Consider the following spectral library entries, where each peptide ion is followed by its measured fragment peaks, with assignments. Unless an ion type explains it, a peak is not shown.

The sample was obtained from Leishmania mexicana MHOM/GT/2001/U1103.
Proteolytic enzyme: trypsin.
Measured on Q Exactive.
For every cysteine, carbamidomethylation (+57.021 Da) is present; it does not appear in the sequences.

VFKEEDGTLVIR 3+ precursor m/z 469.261
102.056 6 imm E
120.081 93 imm F
158.093 12 y1-NH3
175.119 72 y1
185.164 17 internal-LV-CO
187.144 16 internal-TL-CO
213.160 8 internal-LV
215.138 4 internal-TL
219.149 32 a2
247.145 2 b2
271.177 19 y2-NH3
276.170 12 internal-FK
288.203 51 y2
387.271 100 y3
405.215 5 internal-FKE
500.355 61 y4
502.213 2 internal-KEED
580.321 10 y10^2
601.402 8 y5
640.411 4 y6-H2O
658.425 24 y6
773.453 10 y7
884.481 3 y8-H2O
902.494 15 y8
1013.523 14 y9-H2O
1031.541 32 y9
Reliability: near certain

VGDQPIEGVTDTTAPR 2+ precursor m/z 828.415
129.103 12 a2
157.097 7 b2
173.055 3 internal-GD
175.119 10 y1
183.149 27 internal-PI-CO
211.144 11 internal-PI
244.093 9 internal-DQ
255.146 6 y2-NH3
272.124 22 b3
272.169 10 y2
301.115 12 internal-GDQ
340.187 12 internal-PIE
343.207 2 y3
372.189 3 a4
400.184 16 b4
497.230 1 b5
545.304 39 y5
628.829 3 y12^2
660.337 6 y6
683.846 3 y13-H2O^2
761.380 33 y7
860.445 6 y8
917.469 68 y9
1028.501 6 y10-H2O
1029.492 4 y10-NH3
1046.511 63 y10
1159.594 19 y11
1256.648 100 y12
Reliability: near certain

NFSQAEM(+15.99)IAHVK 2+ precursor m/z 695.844
101.072 9 imm Q
102.056 5 imm E
110.072 12 imm H
120.081 62 imm F
129.103 23 y1-H2O
130.086 9 y1-NH3
147.113 14 y1
209.140 5 internal-HV-CO
216.098 14 internal-SQ
234.124 100 a2
237.135 8 internal-HV
245.093 11 b2-NH3
246.180 9 y2
262.119 42 b2
287.133 2 internal-SQA
331.141 9 b3-H2O
349.151 6 b3
383.240 21 y3
454.278 17 y4
567.363 5 y5
650.403 4 y6-CH4SO
714.390 3 y6
779.438 10 y7-CH4SO
843.439 6 y7
850.481 17 y8-CH4SO
914.476 20 y8
1065.570 19 y10-CH4SO
1129.566 12 y10
Reliability: near certain